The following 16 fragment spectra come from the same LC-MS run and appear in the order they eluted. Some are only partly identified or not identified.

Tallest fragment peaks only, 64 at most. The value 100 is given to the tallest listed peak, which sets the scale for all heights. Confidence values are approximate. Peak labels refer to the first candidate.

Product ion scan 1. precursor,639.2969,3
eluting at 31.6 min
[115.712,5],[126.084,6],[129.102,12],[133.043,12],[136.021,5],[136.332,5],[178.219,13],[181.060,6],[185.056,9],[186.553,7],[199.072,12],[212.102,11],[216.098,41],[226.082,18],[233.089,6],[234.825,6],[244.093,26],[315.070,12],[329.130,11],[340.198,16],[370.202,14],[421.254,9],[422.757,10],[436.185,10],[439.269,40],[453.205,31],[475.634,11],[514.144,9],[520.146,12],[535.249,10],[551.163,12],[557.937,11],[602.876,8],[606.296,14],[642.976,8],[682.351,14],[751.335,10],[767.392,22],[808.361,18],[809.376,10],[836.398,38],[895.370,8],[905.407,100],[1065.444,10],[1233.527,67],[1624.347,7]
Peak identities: y1-H2O (129.10); C(cam) immonium (133.04); int(PN) (212.10); a2 (216.10); b2-H2O (226.08); b2 (244.09); int(PAC[Carbamidomethyl]) (329.13); int(PNK) (340.20); int(PNKV) (439.27); y8++ (453.21); y15+++ (557.94); b6 (682.35); y6 (751.34); y7 (808.36); y15++ (836.40); y8 (905.41); y9 (1065.44); y11 (1233.53)
Best hit: NEPNKVPAC[Carbamidomethyl]PGSC[Carbamidomethyl]EEVK isolated at M+1, probability 90%
Mods: carbamidomethylation on C9 and carbamidomethylation on C13; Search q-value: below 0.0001

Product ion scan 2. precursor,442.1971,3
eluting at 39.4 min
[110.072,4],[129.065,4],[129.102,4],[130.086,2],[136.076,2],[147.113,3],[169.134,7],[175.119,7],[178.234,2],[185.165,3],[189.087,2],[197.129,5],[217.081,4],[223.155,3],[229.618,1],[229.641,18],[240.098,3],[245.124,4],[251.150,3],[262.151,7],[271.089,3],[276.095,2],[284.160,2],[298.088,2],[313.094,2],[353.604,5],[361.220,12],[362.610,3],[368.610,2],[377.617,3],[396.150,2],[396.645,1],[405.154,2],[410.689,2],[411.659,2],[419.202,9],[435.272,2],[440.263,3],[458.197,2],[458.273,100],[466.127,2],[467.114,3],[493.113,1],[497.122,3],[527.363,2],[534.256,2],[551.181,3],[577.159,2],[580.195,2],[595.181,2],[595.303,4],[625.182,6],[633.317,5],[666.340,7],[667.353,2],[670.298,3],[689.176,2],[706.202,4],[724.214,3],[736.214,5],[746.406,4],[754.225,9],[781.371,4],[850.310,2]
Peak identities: int(PV-CO) (169.13); y1 (175.12); int(PV) (197.13); y4++ (229.64); y2-NH3 (245.12); y2 (262.15); int(PVS) (284.16); y3 (361.22); y4-H2O (440.26); y4 (458.27); b4 (497.12); b5 (625.18); b6-H2O (736.21); b6 (754.23)
Best hit: EQSVQEIPVSR with an iron(III) ion in place of three protons (+52.911 Da); the site is not settled, probability 90%

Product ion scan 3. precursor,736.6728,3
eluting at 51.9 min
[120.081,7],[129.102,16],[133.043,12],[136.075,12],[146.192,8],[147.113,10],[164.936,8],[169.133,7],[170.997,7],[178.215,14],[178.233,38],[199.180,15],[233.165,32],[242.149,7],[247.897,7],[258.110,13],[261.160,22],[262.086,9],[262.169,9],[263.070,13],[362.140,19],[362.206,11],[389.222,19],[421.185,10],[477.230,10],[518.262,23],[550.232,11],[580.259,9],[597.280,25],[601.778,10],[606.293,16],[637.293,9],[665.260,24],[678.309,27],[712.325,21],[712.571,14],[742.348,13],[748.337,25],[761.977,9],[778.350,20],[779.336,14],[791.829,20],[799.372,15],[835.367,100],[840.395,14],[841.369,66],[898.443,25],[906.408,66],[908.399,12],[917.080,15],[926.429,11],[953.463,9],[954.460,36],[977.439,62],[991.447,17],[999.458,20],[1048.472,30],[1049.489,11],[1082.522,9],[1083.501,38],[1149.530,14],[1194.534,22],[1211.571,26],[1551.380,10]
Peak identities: y1-H2O (129.10); C(cam) immonium (133.04); Y immonium (136.08); y1 (147.11); int(AGL) (242.15); y4 (421.19); y5 (550.23); b11++ (580.26); y6 (665.26); b7 (742.35); y7 (778.35); b8 (799.37); y8 (835.37); b9 (898.44); y9 (906.41); y10 (977.44); y11 (1048.47); y12 (1149.53)
Best hit: GPHTYSVGVC[Carbamidomethyl]TAAAGLDEGGC[Carbamidomethyl]K isolated at M+1, probability 99%
Mods: carbamidomethylation on C10 and carbamidomethylation on C21; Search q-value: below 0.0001

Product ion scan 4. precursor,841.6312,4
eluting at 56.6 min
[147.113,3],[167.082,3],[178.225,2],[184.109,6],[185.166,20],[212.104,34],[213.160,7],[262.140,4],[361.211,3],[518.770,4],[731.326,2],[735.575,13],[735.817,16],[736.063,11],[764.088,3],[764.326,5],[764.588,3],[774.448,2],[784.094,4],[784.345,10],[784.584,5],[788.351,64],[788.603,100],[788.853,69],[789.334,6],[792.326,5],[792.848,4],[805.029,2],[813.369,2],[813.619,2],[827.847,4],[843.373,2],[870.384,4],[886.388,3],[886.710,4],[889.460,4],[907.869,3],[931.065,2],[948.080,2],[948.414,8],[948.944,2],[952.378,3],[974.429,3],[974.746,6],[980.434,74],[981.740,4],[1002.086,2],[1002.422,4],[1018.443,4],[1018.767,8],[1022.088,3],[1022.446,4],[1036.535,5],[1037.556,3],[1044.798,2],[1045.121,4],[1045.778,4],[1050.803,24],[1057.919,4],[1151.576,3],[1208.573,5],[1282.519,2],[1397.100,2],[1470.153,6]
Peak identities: y1 (147.11); a2 (185.17); b2 (213.16); y2 (262.14); y3 (361.21); y9++ (518.77); y7 (774.45); y14++ (784.35); y29++++ (788.35); y29++++ iso1 (788.60); y29++++ iso2 (788.85); y22+++ (805.03); y23+++ (843.37); y16++ (870.38); y24+++ (886.39); y8 (889.46); y26+++ (948.08); y18++ (948.41); y27+++ (980.43); y28+++ (1018.44); y9 (1036.54); y29+++ (1050.80); y10 (1151.58); y11 (1208.57); y27++ (1470.15)
Best hit: LVPNPGQEDMDRDGVGDAC[Carbamidomethyl]QGDFDADKVVDK isolated at M+1, probability 95%
Mods: carbamidomethylation on C19; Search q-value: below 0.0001

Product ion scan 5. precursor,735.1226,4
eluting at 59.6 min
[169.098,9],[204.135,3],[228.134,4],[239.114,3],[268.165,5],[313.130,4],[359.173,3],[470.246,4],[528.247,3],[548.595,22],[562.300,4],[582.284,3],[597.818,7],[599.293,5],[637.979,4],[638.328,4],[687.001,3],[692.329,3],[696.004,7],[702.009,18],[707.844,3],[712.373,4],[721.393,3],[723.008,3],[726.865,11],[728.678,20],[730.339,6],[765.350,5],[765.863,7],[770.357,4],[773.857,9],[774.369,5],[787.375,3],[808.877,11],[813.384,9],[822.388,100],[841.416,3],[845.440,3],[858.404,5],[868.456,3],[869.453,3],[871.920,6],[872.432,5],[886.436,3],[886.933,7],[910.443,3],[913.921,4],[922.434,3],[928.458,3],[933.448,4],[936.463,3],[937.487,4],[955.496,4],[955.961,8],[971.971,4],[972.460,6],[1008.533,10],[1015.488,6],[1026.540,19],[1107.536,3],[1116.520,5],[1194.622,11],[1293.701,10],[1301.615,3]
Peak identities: int(AP) (169.10); int(PAV) (268.17); y4 (470.25); y16+++ (548.60); b11++ (562.30); b12++ (597.82); y5 (599.29); y6 (712.37); b7 (721.39); y14++ (730.34); y15-NH3++ (765.35); y15++ (773.86); y16-H2O++ (813.38); y16++ (822.39); y7 (841.42); b8 (868.46); b8 iso1 (869.45); y17++ (871.92); y8-H2O (910.44); y8 (928.46); b9-H2O (937.49); b9 (955.50); y19++ (955.96); b10-H2O (1008.53); y9 (1015.49); b10 (1026.54); y10 (1116.52); b12 (1194.62); b13 (1293.70); y12 (1301.62)
Best hit: LQSVHGVFSAPAVPSGTGQTSSELEAHSR isolated at M+1, probability 99%
Mods: none; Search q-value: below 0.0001

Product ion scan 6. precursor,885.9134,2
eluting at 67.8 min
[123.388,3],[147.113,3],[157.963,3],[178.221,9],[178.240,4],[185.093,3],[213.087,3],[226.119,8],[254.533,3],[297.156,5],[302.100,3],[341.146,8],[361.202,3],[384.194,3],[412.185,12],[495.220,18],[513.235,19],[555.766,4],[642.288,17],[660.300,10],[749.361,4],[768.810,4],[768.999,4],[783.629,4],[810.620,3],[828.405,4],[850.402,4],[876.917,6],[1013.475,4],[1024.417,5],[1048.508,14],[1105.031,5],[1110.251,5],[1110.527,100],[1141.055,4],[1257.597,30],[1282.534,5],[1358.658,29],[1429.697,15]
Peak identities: a2 (185.09); b2 (213.09); int(PQ) (226.12); int(PQA) (297.16); b3 (341.15); y2 (361.20); b4 (412.19); b5-H2O (495.22); b5 (513.24); y9++ (555.77); b6-H2O (642.29); b6 (660.30); y6 (749.36); y7 (850.40); precursor-NH3++ (876.92); y8 (1013.48); y9 (1110.53); y10 (1257.60); y11 (1358.66); y12 (1429.70)
Best hit: DPQATFPYTGETTWR isolated at M+1, probability 99%
Mods: none; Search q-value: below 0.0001

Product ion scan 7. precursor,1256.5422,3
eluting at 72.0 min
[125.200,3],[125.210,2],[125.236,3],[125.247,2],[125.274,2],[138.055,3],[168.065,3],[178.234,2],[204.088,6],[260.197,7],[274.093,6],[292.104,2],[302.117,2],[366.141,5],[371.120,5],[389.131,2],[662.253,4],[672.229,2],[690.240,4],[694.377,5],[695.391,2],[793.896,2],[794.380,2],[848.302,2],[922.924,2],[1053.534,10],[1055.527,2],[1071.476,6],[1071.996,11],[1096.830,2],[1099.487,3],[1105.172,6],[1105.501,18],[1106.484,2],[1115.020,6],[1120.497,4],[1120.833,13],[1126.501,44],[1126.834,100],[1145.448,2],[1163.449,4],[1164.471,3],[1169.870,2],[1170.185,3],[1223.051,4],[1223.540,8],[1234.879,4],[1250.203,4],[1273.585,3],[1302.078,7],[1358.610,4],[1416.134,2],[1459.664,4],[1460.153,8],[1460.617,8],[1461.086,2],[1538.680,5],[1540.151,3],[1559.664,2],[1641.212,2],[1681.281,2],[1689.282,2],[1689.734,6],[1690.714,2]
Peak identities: y2 (260.20); int(PGM[Oxidation]) (302.12); b4-H2O (371.12); b4 (389.13); b7-H2O (672.23); b7 (690.24); y6 (694.38); b9 (848.30); y16++ (922.92); y9 (1053.53); y19++ (1071.48); y20-NH3++ (1106.48); y20++ (1115.02); b12-H2O (1145.45); b12 (1163.45); y22++ (1223.05); precursor-NH3+++ (1250.20); y23++ (1273.59); y24++ (1302.08); y25++ (1358.61); y26++ (1416.13); y27++ (1459.66); y27++ iso1 (1460.15); y29++ (1538.68)
Best hit: GDSEPGM[Oxidation]GTSDLGTSESPAEEETC[Carbamidomethyl]SGKPFDAFTDLK isolated at M+2, probability 75% / GDSEP[Oxidation]GMGTSDLGTSESPAEEETC[Carbamidomethyl]SGKPFDAFTDLK isolated at M+2, probability 15%

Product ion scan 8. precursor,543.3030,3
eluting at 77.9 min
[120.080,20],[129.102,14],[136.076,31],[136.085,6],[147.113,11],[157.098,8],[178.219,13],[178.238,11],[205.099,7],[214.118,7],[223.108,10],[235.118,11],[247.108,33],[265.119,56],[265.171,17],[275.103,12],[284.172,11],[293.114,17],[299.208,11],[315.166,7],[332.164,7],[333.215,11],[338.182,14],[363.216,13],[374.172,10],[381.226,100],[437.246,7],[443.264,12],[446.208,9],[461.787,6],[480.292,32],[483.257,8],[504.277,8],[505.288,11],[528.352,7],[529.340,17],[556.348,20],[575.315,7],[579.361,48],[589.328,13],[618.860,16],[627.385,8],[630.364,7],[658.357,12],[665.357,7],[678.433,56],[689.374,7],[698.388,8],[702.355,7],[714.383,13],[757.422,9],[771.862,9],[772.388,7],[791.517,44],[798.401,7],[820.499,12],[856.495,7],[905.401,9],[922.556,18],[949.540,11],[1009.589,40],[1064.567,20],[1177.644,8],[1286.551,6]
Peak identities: y1-H2O (129.10); Y immonium (136.08); y1 (147.11); int(VG) (157.10); int(VGG) (214.12); int(PH) (235.12); a2 (265.12); b2-H2O (275.10); y2 (284.17); b2 (293.11); int(GGIS) (315.17); int(ISM) (332.16); y3-H2O (363.22); b3-H2O (374.17); y3 (381.23); y8++ (461.79); y4 (480.29); y5 (579.36); y12++ (618.86); y6 (678.43); y7 (791.52); y8 (922.56); y9 (1009.59)
Best hit: EYVGGISMLVVVPHK, probability 99%
Mods: none; Precursor error: +4.2 ppm; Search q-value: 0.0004

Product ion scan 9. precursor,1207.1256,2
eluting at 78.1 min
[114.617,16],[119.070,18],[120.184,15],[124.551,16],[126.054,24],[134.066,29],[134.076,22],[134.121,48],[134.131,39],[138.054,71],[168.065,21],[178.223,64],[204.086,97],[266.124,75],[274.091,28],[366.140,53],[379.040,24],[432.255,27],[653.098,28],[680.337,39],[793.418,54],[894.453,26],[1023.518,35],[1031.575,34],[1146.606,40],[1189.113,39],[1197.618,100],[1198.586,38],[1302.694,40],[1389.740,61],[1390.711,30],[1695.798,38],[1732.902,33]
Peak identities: b2 (266.12); y4 (432.26); b6 (680.34); b7 (793.42); b8 (894.45); b9 (1023.52); y11 (1031.58); y12 (1146.61); precursor-H2O++ (1197.62); y14 (1302.69); y15 (1389.74); b17 (1695.80); y18 (1732.90)
Best hit: HQATLELTESGVDATAASVVSVAR isolated at M+1, probability 90%
Mods: none; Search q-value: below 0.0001

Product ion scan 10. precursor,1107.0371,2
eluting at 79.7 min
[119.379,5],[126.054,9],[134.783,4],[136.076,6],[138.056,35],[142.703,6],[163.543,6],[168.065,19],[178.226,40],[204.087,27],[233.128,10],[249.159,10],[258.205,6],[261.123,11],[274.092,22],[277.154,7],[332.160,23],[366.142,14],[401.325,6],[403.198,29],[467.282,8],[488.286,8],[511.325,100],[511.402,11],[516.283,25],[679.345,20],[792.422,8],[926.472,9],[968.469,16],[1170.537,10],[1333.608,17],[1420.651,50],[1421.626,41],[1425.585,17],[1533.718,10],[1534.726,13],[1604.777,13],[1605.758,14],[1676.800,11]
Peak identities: Y immonium (136.08); a2 (249.16); b2 (277.15); int(PYA) (332.16); int(PYAA) (403.20); y5 (511.33); int(PYAAI) (516.28); b6 (679.35); b7 (792.42); y8 (926.47); y17++ (968.47); y10 (1170.54); y11 (1333.61); y12 (1420.65); y13 (1533.72); y13 iso1 (1534.73); y14 (1604.78)
Best hit: IYPYAAISYEDWNDPPAVK isolated at M+1, probability 90%
Mods: none; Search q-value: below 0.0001

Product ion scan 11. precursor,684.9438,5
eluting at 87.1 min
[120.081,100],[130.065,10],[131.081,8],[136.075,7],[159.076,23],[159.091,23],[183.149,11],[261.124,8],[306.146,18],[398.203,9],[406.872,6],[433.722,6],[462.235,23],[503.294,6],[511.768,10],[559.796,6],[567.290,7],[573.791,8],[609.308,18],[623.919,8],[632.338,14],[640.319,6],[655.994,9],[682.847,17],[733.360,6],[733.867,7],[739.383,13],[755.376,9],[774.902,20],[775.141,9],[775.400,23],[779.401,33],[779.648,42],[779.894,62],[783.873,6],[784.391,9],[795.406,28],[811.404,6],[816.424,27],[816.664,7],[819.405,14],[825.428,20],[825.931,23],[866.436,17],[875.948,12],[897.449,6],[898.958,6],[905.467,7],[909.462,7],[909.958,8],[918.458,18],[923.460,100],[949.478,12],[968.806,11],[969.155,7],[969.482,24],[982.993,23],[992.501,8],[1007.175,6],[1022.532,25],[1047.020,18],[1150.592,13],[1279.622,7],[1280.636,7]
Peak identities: F immonium (120.08); a2 (131.08); Y immonium (136.08); b2 (159.08); W immonium (159.09); b3 (306.15); y6++ (398.20); y7++ (433.72); y8++ (462.24); y4 (503.29); y9++ (511.77); y10-NH3++ (567.29); y5 (632.34); y11++ (640.32); y12++ (733.36); y12++ iso1 (733.87); y13++ (783.87); y6 (795.41); y14++ (819.41); y7 (866.44); y15++ (875.95); b18-H2O++ (918.46); y8 (923.46); y16++ (949.48); y26+++ (968.81); y9 (1022.53); y10 (1150.59); y11 (1279.62); y11 iso1 (1280.64)
Best hit: TGFPLSGAHFTPTHAFLATWEQVGAYEEAKR isolated at M+1, probability 99%
Mods: none; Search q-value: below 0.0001

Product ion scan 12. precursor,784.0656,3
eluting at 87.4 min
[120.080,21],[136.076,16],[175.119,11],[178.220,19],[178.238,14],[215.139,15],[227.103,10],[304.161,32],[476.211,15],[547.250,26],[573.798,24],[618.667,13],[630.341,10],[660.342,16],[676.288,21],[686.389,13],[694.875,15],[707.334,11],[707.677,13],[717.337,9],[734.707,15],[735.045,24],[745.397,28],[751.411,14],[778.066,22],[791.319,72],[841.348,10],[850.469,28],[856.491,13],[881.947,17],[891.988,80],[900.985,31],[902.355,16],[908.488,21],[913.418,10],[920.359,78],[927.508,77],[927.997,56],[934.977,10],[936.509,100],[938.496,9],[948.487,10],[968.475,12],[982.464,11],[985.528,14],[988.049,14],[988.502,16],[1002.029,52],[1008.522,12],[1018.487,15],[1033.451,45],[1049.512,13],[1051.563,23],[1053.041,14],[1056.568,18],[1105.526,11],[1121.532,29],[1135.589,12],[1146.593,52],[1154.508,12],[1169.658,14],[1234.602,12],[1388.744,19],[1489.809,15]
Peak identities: F immonium (120.08); y1 (175.12); y9++ (573.80); y10++ (630.34); y18+++ (734.71); y18+++ iso1 (735.05); y12++ (751.41); precursor-NH3+++ (778.07); y16++ (988.50); y8 (1049.51); y17++ (1053.04); y9 (1146.59)
Best hit: FPETLMEIEIPIVDHHIC[Carbamidomethyl]R isolated at M+1, probability 85%
Mods: carbamidomethylation on C18; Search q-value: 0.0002

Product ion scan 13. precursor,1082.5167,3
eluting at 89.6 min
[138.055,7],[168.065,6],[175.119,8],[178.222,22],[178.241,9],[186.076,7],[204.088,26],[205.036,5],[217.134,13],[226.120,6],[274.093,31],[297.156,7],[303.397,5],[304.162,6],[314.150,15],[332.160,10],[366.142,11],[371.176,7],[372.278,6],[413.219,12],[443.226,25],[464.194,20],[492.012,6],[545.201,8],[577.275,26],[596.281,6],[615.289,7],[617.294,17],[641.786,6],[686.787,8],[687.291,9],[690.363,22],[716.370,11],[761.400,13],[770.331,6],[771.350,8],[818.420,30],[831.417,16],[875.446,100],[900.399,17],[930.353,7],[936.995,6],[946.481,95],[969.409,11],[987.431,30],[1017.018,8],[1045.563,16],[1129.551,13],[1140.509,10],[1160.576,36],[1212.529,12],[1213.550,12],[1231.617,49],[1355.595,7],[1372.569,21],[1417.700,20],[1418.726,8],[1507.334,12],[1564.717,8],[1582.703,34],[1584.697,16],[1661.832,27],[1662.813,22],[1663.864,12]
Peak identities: y1 (175.12); int(QP) (226.12); b4-H2O (297.16); y2 (304.16); int(PFS-H2O) (314.15); int(PFS) (332.16); int(C[Carbamidomethyl]PL) (371.18); b5 (443.23); y3 (464.19); int(PAC[Carbamidomethyl]ES) (545.20); y4 (577.28); int(PFSVAD) (617.29); y5 (690.36); y6 (761.40); b8 (771.35); y7 (818.42); y16++ (831.42); y8 (875.45); b9 (900.40); y9 (946.48); b10-H2O (969.41); b10 (987.43); y10 (1045.56); y11 (1160.58); b12 (1212.53); y12 (1231.62); b13 (1372.57); y14 (1417.70); b15-H2O (1564.72); b15 (1582.70); y16 (1661.83)
Best hit: VAGSQPAC[Carbamidomethyl]ESPQC[Carbamidomethyl]PLPFSVADVAGGAILC[Carbamidomethyl]ER isolated at M+2, probability 99%
Mods: carbamidomethylation on C8, carbamidomethylation on C13 and carbamidomethylation on C29; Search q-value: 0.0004

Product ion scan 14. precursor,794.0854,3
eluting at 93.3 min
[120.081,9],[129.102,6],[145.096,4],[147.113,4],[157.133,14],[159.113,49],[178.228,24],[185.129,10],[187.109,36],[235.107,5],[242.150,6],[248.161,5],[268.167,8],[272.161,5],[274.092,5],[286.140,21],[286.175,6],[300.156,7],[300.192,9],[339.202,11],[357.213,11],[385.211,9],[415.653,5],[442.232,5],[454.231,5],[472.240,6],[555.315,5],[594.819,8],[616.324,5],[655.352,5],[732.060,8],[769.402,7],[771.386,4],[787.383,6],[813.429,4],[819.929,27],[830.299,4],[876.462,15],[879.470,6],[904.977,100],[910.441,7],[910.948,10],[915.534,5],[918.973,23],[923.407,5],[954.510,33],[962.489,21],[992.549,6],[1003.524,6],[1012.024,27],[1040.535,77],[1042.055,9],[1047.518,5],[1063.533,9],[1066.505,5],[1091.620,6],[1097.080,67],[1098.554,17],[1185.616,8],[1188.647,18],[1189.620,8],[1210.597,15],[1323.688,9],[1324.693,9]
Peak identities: F immonium (120.08); y1-H2O (129.10); y1 (147.11); a2 (159.11); b2 (187.11); int(FS) (235.11); y2 (248.16); int(GIT) (272.16); int(LGD) (286.14); int(ADL) (300.16); b3 (300.19); b4-H2O (339.20); b4 (357.21); int(VLGD) (385.21); b5-H2O (454.23); b5 (472.24); y12++ (655.35); y14++ (769.40); y15++ (819.93); y16++ (876.46); y17++ (904.98); y18++ (954.51); y19-NH3++ (1003.52); y19++ (1012.02); y20++ (1040.54); y21++ (1097.08)
Best hit: SVLGDVGITEVFSDRADLSGITK isolated at M+1, probability 90%
Mods: none

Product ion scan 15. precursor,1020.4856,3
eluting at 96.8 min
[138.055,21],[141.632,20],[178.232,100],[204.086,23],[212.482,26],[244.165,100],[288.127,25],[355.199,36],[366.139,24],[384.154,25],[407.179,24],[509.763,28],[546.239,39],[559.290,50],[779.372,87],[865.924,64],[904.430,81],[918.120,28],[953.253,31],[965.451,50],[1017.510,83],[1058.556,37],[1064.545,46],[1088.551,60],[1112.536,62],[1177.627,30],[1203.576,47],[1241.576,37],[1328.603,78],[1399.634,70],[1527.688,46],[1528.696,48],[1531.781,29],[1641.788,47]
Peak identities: y2 (244.17); y3-H2O (355.20); b5 (546.24); y4 (559.29); y6 (779.37); b9 (904.43); y7 (965.45); b10 (1017.51); b11 (1088.55); y8 (1112.54); b12 (1203.58); y9 (1241.58); y10 (1328.60); y11 (1399.63); y12 (1527.69); y12 iso1 (1528.70); b16-H2O (1641.79)
Best hit: M[Oxidation]PMGLSTGLIADSQIQASEFWGYWEPK isolated at M+1, probability 70% / MPM[Oxidation]GLSTGLIADSQIQASEFWGYWEPK isolated at M+1, probability 30%

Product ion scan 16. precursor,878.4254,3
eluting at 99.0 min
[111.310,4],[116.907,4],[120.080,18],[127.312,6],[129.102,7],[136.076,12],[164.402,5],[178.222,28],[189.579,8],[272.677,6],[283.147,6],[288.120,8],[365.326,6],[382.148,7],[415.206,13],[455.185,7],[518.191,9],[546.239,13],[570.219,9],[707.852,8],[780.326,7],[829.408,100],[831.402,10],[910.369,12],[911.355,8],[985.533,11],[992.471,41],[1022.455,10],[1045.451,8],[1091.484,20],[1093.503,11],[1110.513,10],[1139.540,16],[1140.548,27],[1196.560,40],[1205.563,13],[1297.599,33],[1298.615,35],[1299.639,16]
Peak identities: F immonium (120.08); y1-H2O (129.10); Y immonium (136.08); b3 (288.12); y7++ (415.21); b5-H2O (518.19); int(PNQDD) (570.22); b7 (780.33); y7 (829.41); y8 (992.47); b9 (1022.46); b10-H2O (1091.48); y9 (1139.54); y9 iso1 (1140.55); y10 (1196.56); y11 (1297.60)
Best hit: DATM[Oxidation]TIMEISLLTGFYPNQDDLK isolated at M+1, probability 80% / DATMTIM[Oxidation]EISLLTGFYPNQDDLK isolated at M+1, probability 10%

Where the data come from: Proteins were subjected to digestion with trypsin. The measurements used Orbitrap Fusion Lumos as the mass spectrometer and HCD for fragmentation.